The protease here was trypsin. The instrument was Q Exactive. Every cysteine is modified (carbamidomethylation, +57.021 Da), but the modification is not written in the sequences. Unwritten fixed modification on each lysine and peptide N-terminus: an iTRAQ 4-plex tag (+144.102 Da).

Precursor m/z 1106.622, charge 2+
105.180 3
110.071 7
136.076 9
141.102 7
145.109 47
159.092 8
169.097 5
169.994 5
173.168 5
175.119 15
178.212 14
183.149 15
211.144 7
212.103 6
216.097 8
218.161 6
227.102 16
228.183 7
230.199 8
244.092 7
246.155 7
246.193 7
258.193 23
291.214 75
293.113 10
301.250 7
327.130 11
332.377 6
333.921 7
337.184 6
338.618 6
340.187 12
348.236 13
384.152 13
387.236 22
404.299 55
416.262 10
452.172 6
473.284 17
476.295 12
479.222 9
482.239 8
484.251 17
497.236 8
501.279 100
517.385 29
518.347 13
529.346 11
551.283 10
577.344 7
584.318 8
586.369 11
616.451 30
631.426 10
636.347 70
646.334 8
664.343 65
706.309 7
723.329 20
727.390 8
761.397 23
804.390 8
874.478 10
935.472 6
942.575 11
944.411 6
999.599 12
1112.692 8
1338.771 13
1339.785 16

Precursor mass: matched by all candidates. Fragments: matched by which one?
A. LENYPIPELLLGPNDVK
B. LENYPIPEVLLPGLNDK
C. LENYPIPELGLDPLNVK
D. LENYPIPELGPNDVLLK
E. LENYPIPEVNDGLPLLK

D, peptide LENYPIPELGPNDVLLK. The b and y ions that match come to 10 for A, 9 for B, 11 for C, 13 for D and 11 for E.

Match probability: 99%
Peak assignments:
  291.214 y1
  404.299 y2
  517.385 y3
  616.451 y4
  942.575 y7
  999.599 y8
  1338.771 y11
  258.193 b1
  387.236 b2
  501.279 b3
  664.343 b4
  761.397 b5
  874.478 b6
  484.251 b3-NH3
  646.334 b4-H2O
  230.199 a1
  473.284 a3
  636.347 a4
  183.149 internal PI-CO
  211.144 internal PI
  212.103 internal PN
  216.097 internal EN-CO
  227.102 internal PE
  244.092 internal EN
  327.130 internal PND
  340.187 internal IPE
  384.152 internal GPND
  136.076 Imm-Y
  145.109 tag ion
  1339.785 y11 isotope